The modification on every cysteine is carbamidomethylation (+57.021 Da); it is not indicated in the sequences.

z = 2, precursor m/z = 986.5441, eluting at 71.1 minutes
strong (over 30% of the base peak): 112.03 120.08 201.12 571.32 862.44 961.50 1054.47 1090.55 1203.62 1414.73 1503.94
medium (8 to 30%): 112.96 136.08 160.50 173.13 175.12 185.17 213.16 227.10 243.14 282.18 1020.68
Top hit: VISLEQVLEVYQPEVAR - 90%
PTMs: none | Mass error: +3.0 ppm | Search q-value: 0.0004 | Source protein: Lysine--tRNA ligase (lysK, S6A0Z2) | Observed mass: 1971.074 Da | Stretches of unproven order: V1-I2, S3-V7, Y11-Q12, P13-A16
Matched peaks: 1090.55 y9; 1203.62 y10; 862.44 y7; 571.32 y5; 201.12 int(IS); 961.50 y8; 185.17 a2; 282.18 b3-H2O; 213.16 b2; 173.13 int(IS-CO); 136.08 imm(Y); 175.12 y1; 227.10 int(PE)

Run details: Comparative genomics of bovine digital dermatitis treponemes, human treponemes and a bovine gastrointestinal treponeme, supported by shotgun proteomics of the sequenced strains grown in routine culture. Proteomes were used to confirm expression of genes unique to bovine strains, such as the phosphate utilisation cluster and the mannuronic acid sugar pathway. Sample conditions: organism: Treponema pedis; material: cell pellet. Protein cleavage by trypsin. Spectra from Q Exactive.